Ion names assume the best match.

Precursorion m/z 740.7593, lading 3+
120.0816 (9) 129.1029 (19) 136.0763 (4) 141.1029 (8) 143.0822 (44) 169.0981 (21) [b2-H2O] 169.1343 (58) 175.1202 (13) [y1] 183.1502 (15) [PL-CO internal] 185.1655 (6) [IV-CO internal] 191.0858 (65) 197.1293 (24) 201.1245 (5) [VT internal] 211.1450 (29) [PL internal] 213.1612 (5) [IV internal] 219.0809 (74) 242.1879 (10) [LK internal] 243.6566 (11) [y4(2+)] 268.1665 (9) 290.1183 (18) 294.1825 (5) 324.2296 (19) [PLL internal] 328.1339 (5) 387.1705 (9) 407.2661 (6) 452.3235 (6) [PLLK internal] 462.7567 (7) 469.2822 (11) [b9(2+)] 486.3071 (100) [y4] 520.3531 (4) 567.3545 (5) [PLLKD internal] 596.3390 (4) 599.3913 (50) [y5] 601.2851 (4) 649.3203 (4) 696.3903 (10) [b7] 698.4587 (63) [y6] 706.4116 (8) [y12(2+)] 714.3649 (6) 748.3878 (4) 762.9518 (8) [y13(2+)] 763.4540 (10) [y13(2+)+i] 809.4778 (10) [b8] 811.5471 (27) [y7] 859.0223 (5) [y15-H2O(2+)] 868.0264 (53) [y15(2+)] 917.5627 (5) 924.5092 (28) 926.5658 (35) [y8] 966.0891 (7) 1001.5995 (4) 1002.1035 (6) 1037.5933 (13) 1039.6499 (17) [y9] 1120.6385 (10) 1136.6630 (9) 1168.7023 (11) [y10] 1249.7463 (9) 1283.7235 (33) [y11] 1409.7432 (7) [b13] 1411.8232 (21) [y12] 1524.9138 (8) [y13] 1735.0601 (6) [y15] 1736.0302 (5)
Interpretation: SVTPTPLLKDELDIVIPTIR (high)
PTMs: none; Theoretical neutral mass: 2219.2777 Da; Precursor mass error: -9.7 ppm; Explained intensity: 57%; Cleavages seen: 12 of 19; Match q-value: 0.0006

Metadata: Cleavage enzyme: trypsin. The fragmentation method was HCD.